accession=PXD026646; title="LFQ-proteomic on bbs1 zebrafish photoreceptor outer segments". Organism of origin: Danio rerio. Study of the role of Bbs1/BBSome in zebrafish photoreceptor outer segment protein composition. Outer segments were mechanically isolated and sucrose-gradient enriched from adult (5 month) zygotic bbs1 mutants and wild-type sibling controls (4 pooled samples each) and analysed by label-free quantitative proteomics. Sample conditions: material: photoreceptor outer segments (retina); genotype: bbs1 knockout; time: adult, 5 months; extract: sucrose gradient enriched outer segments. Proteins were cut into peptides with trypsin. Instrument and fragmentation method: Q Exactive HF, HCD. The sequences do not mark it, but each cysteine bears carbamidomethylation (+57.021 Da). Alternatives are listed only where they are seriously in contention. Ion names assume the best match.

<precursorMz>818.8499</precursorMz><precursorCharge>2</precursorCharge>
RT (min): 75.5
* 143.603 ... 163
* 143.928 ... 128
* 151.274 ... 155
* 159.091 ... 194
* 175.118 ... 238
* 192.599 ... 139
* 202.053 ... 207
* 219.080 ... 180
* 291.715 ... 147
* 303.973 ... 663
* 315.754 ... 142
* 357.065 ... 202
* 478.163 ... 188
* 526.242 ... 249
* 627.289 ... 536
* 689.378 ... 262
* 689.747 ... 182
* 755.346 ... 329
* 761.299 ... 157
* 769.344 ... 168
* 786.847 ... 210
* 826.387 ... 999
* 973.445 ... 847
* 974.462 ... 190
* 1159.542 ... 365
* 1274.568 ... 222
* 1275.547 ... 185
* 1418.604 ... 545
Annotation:
- y1, 175.118
- y4, 526.242
- y5, 627.289
- y6, 755.346
- y7, 826.387
- y8, 973.445
- y9, 1159.542
- y10, 1274.568
- y12, 1418.604
- b2, 219.080
- b5, 478.163
- p-CH4SO^2+, 786.847
- imm(W), 159.091
Proposed sequence: AM[+15.9949]GSDWFAQTYMGR
Assignment confidence: 99%
Next best: n/a
Mods: oxidation on M2 | Calculated mass: 1635.6810 Da | Precursor error: +2.6 ppm | Matched intensity: 62% | Bond coverage: 9 of 13 | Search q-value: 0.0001 | Protein match: Trifunctional enzyme subunit beta, mitochondrial (hadhb, Q7ZTH6) | Protein's organism: Danio rerio | Measured neutral mass: 1635.685 Da